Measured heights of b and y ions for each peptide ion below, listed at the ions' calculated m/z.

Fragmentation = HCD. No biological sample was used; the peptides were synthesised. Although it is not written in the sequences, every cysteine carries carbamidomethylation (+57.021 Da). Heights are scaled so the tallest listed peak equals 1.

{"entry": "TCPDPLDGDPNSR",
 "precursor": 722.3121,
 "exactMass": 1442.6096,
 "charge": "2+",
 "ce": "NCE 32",
 "mz": [970.459,473.247,485.733,1182.539,262.086,591.773,760.322,645.295,873.406,175.119,671.788,1085.486,543.247,474.165,588.274],
 "intensity": [1.00,0.95,0.90,0.73,0.71,0.44,0.34,0.32,0.11,0.10,0.09,0.09,0.08,0.04,0.04],
 "annotation": ["y9","y4","y9^2","y11","b2","y11^2","y7","y6","y8","y1","y12^2","y10","y10^2","b4","y5"]}

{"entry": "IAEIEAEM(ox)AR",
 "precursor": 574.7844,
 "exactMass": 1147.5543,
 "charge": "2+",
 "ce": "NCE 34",
 "mz": [185.128,722.314,314.171,593.271,835.398,964.440,1035.478,522.234,393.191,175.119,246.156,418.203,427.255,297.139,361.661,556.298],
 "intensity": [1.00,0.89,0.71,0.58,0.44,0.37,0.28,0.21,0.13,0.09,0.09,0.03,0.03,0.01,0.01,0.01],
 "annotation": ["b2","y6","b3","y5","y7","y8","y9","y4","y3","y1","y2","y7^2","b4","y5^2","y6^2","b5"]}

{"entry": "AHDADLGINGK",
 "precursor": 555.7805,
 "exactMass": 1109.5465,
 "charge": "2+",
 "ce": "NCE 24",
 "mz": [209.103,902.458,520.262,787.431,324.130,601.367,510.194,318.177,793.384,488.283,716.394,204.134,395.167,623.278,680.300,907.427,147.113,431.261,964.448,482.728,397.196,454.217],
 "intensity": [1.00,0.97,0.67,0.23,0.23,0.17,0.16,0.15,0.11,0.11,0.10,0.09,0.08,0.08,0.07,0.05,0.03,0.03,0.02,0.01,0.01,0.01],
 "annotation": ["b2","y9","y10^2","y8","b3","y6","b5","y3","b8","y5","y7","y2","b4","b6","b7","b9","y1","y4","b10","b10^2","b8^2","b9^2"]}

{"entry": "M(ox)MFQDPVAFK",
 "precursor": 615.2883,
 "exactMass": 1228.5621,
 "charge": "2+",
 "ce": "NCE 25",
 "mz": [951.493,279.083,561.340,804.425,426.152,676.366,365.218,294.181,147.113,669.237,1082.534,936.395,476.250,554.210,865.358,1083.464,541.771],
 "intensity": [1.00,0.56,0.53,0.46,0.31,0.30,0.22,0.21,0.20,0.15,0.13,0.08,0.07,0.07,0.07,0.04,0.02],
 "annotation": ["y8","b2","y5","y7","b3","y6","y3","y2","y1","b5","y9","b8","y8^2","b4","b7","b9","y9^2"]}

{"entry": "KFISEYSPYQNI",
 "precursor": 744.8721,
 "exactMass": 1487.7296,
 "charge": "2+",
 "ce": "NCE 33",
 "mz": [855.425,246.145,1115.541,768.393,634.320,389.255,605.329,1243.599,132.102,476.287,374.203,476.742,952.477,276.171,721.352,428.216,1357.642,679.325,537.267,622.303,558.274],
 "intensity": [1.00,0.54,0.40,0.33,0.25,0.24,0.23,0.19,0.17,0.13,0.12,0.09,0.08,0.08,0.08,0.06,0.03,0.02,0.02,0.02,0.02],
 "annotation": ["b7","y2","b9","b6","y5","b3","b5","b10","y1","b4","y3","b8^2","b8","b2","y6","b7^2","b11","b11^2","y4","b10^2","b9^2"]}

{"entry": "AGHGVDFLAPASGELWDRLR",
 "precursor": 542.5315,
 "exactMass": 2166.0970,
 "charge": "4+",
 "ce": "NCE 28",
 "mz": [650.344,433.898,684.310,685.862,601.817,797.394,868.431,566.299,399.201,457.577,444.304,522.783,434.719,342.659,175.119,422.215,742.404,429.751,858.494,222.656,483.246],
 "intensity": [1.00,0.58,0.18,0.18,0.16,0.15,0.11,0.10,0.05,0.04,0.03,0.03,0.02,0.02,0.02,0.01,0.01,0.01,0.01,0.01,0.01],
 "annotation": ["y11^2","y11^3","b7","y12^2","y10^2","b8","b9","y9^2","b8^2","y12^3","y3","y8^2","b9^2","b7^2","y1","b5","y13^2","y6^2","y6","y3^2","b10^2"]}

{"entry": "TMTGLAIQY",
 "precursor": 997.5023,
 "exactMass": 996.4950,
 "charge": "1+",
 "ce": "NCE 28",
 "mz": [575.286,688.370,310.140,504.249,423.224,391.165,233.095,816.428,765.414,334.143,494.261,607.345,664.366,182.081],
 "intensity": [1.00,0.38,0.35,0.27,0.15,0.13,0.09,0.08,0.06,0.06,0.05,0.03,0.02,0.01],
 "annotation": ["b6","b7","y2","b5","y3","b4","b2","b8","y7","b3","y4","y5","y6","y1"]}

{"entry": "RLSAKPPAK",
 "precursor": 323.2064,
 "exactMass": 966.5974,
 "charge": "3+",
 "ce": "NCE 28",
 "mz": [412.255,315.203,428.262,556.357,327.208,206.631,147.113,357.224,218.150,411.253,375.735,278.682],
 "intensity": [1.00,0.71,0.68,0.55,0.50,0.47,0.36,0.20,0.15,0.12,0.07,0.04],
 "annotation": ["y4","y3","b4","b5","b6^2","y4^2","y1","b3","y2","b8^2","b7^2","b5^2"]}

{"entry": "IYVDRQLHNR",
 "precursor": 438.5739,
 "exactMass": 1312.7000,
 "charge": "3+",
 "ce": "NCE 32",
 "mz": [600.815,519.284,412.236,469.749,175.119,426.221,667.363,289.162,277.155,539.305,775.410,213.614,570.301,513.280,270.156,334.185,647.351,491.250],
 "intensity": [1.00,0.65,0.18,0.09,0.07,0.05,0.04,0.03,0.03,0.03,0.02,0.01,0.01,0.01,0.01,0.01,0.01,0.01],
 "annotation": ["y9^2","y8^2","y6^2","y7^2","y1","y3","y5","y2","b2","y4","b6","y3^2","b9^2","b8^2","y4^2","y5^2","b5","b4"]}